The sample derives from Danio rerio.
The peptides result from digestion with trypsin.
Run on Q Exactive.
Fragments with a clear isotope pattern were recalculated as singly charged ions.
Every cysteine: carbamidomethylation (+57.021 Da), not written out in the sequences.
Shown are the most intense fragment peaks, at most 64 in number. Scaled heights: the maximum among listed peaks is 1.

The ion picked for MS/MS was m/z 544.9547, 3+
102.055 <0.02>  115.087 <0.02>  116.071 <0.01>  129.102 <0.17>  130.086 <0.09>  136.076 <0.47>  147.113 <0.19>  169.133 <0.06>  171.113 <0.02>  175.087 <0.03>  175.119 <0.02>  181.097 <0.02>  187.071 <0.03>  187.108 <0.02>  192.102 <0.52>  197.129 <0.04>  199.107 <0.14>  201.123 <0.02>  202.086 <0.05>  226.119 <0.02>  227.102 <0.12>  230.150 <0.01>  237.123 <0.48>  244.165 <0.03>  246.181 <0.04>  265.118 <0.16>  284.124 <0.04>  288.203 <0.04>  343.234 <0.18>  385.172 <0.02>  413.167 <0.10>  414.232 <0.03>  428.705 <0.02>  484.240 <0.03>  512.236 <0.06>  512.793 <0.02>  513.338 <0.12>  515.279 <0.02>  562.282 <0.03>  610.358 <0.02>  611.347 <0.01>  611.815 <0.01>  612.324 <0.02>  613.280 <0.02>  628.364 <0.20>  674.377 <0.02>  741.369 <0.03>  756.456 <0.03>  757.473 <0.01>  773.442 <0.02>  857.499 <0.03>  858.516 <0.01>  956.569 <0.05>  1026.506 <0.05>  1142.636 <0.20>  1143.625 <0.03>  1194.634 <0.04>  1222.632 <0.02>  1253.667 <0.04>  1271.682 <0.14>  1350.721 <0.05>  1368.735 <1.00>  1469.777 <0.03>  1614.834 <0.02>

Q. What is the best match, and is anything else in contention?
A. YTPEGEVTKN(deam)GLPVK (confidence 99%)

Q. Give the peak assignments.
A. 1368.735 [y13], 237.123 [a2], 136.076 [Y immonium], 628.364 [y6], 1142.636 [y11], 147.113 [y1], 343.234 [y3], 129.102 [y1-H2O], 265.118 [b2], 199.107 [int. TP], 1271.682 [y12], 227.102 [int. PE], 513.338 [y5], 413.167 [int. PEGE], 130.086 [y1-NH3], 512.236 [int. PEGEV], 169.133 [int. PV-CO], 956.569 [y9], 1350.721 [y13-H2O], 246.181 [y2], 197.129 [int. PV], 284.124 [int. PEG], 1253.667 [y12-H2O], 1469.777 [y14], 756.456 [y7], 414.232 [int. KN(deam)GL], 187.071 [int. EG], 857.499 [y8], 102.055 [E immonium], 181.097 [int. TP-H2O], 613.280 [int. PEGEVT], 171.113 [int. GL], 385.172 [int. TPEG], 201.123 [int. VT], 230.150 [int. TK], 611.347 [y6-NH3]

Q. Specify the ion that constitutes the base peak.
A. The ion observed at m/z 1368.735 is y13. It represents the last 13 residues (PEGEVTKNGLPVK), charge 1+.

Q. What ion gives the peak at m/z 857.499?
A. Peak m/z 857.499 -> y8: the last 8 residues (TKNGLPVK), charge 1+.